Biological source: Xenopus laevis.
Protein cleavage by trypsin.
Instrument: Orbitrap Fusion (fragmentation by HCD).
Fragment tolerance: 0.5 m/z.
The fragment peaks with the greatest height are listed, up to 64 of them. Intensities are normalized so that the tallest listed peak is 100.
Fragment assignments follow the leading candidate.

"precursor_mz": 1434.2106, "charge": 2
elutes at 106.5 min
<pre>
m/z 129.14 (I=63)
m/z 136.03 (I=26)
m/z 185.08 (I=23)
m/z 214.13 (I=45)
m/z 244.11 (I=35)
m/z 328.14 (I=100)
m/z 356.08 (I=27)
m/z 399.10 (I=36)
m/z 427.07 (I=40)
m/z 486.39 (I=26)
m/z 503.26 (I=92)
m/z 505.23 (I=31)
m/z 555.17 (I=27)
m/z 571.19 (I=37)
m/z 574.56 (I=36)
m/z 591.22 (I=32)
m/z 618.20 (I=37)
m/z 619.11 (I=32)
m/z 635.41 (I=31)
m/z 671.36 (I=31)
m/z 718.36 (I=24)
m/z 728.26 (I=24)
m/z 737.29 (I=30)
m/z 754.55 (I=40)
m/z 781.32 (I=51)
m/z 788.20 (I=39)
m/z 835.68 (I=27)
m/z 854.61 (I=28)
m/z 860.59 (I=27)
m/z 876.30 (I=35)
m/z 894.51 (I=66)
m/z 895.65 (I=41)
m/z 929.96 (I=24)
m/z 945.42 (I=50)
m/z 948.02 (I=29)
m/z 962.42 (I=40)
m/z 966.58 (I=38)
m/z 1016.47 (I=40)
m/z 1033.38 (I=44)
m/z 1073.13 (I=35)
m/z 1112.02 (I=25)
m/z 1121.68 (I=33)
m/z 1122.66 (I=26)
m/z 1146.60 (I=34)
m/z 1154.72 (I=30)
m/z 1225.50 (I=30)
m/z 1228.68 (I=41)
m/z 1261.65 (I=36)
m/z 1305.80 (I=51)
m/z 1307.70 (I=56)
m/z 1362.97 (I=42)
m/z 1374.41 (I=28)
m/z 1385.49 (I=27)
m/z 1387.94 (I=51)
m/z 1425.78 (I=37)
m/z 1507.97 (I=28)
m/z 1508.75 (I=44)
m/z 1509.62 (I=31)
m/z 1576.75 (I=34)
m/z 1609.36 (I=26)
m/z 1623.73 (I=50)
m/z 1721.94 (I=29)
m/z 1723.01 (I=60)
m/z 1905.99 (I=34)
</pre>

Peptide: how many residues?
Residue count: 24.

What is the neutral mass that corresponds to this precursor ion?
That works out to 2866.407 Da: (m/z − 1.00728) × 2.

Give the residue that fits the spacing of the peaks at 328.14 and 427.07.
Difference 98.93, in line with valine (V) (residue mass 99.07).

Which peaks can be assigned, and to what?
y4 at 503.26 | y5 +D at 618.20 | y6 +Y at 781.32 | y7 +L at 894.51 | y9 +NI at 1121.68 | y10 +W at 1307.70 | y12^2+ +AE at 754.55 | y14 +VD at 1721.94 | y16 +AI at 1905.99 | b2 +VN at 214.13 | b3 +N at 328.14 | b4 +V at 427.07 | b6 +ED at 671.36 | b8 +YQ at 962.42 | b9 +A at 1033.38 | b10 +I at 1146.60 | y1-H2O at 129.14 | y4-NH3 at 486.39 | b8-NH3 at 945.42 | b9-NH3 at 1016.47 | immonium Y at 136.03 | y7 iso1 at 895.65 | y9 iso1 at 1122.66

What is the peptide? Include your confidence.
VNNVEDYQAIVDAEWNILYDKLDK
Chance of being right: 99%